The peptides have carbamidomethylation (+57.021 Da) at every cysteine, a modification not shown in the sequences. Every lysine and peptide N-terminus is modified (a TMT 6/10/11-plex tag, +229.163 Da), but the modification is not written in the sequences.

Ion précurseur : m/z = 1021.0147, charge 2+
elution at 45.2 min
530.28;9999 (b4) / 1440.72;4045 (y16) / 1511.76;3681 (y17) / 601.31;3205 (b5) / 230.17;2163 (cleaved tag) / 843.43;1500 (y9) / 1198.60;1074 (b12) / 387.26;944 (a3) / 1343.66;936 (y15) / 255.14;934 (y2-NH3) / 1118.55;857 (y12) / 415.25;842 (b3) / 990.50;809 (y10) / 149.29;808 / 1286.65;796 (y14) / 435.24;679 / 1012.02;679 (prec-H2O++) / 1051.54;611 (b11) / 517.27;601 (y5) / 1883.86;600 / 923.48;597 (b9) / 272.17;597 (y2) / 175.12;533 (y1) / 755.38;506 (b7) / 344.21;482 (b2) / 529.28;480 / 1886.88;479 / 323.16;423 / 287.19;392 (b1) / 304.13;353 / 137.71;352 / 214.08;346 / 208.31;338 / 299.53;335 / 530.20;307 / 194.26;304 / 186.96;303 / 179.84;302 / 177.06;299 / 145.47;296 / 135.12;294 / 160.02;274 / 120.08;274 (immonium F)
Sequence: GGADAPGPAGAFPASAASSPR
Certainty: confident
Molecular formula: C85[13C]4H138N25[15N]O29; Calculated mass: 2040.0228 Da; Precursor mass error: -3.9 ppm; Intensity explained: 83%; Bond coverage: 13 of 20; Protein match: Growth arrest-specific protein 1 (Gas1, Q01721); Position in protein: 79-99; Precursor neutral mass: 2040.015 Da

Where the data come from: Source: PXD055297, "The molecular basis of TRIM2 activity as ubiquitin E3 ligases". Organisms in this study: Homo sapiens and Mus musculus. Experimental condition: method: TMT isobaric labelling, high pH reversed-phase fractionation, nanoLC-MS/MS DDA; fraction: fraction 7. Protease for the digest: trypsin. MS/MS fragmentation: HCD.